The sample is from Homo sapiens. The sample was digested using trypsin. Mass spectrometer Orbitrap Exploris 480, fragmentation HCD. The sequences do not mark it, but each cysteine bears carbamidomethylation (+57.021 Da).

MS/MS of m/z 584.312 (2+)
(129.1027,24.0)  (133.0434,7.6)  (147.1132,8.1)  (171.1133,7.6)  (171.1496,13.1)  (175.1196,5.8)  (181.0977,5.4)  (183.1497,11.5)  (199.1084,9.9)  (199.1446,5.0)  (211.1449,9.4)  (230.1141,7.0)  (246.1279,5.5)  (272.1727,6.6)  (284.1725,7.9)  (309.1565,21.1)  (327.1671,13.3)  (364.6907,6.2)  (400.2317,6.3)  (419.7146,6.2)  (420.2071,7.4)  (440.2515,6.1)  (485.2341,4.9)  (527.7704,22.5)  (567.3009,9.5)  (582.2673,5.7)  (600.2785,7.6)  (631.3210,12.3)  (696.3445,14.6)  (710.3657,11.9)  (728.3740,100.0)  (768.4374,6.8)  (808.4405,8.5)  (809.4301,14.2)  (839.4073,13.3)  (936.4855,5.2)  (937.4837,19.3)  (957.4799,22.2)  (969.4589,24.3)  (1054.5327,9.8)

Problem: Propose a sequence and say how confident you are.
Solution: IPTQPPSYHK, confident

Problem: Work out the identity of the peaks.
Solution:
ion	m/z
y1-H2O	129.1027
y1	147.1132
int PT-CO	171.1133
int PT-H2O	181.0977
a2	183.1497
int PT	199.1084
b2	211.1449
int TQ	230.1141
y2	284.1725
int PTQ-H2O	309.1565
int PTQ	327.1671
y6^2+	364.6907
y7-H2O^2+	419.7146
y7-NH3^2+	420.2071
b4	440.2515
y9^2+	527.7704
int PPSYH	582.2673
y5	631.3210
y6-H2O	710.3657
y6	728.3740
y7-NH3	839.4073
y8	957.4799
y9	1054.5327

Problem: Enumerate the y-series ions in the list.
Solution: y1, y2, y5, y6, y8 and y9.

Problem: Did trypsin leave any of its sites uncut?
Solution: Zero missed sites.

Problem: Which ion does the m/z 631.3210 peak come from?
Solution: m/z 631.3210 is y5: the last 5 residues (PSYHK), charge 1+.